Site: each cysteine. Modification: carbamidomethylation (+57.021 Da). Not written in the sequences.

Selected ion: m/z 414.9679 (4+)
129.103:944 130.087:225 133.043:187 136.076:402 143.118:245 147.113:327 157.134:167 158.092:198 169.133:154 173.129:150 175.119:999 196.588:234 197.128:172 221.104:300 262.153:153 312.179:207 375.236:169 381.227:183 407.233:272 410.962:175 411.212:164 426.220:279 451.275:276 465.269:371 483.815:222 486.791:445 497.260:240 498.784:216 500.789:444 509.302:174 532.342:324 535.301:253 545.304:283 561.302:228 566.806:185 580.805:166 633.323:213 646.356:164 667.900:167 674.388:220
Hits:
* RLTSFRPAACANHR (near certain)
Precursor mass error: -0.1 ppm
Cleavages seen: 7 of 13
Order not shown by the fragments: R1-R6, P7-A8
Fragment assignments: 175.119 y1, 312.179 y2, 426.220 y3, 497.260 y4, 381.227 b6++, 465.269 b8++, 500.789 b9++, 580.805 b10++, 411.212 b11+++, 158.092 y1-NH3, 133.043 Imm-C(cam)

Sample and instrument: The sample originates from Homo sapiens. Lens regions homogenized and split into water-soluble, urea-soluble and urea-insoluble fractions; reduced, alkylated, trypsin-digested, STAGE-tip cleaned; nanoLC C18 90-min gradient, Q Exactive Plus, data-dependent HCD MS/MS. Experimental condition: material: lens fiber cells; extract: urea-insoluble fraction. Proteolysis: trypsin. For these spectra the fragmentation method was HCD.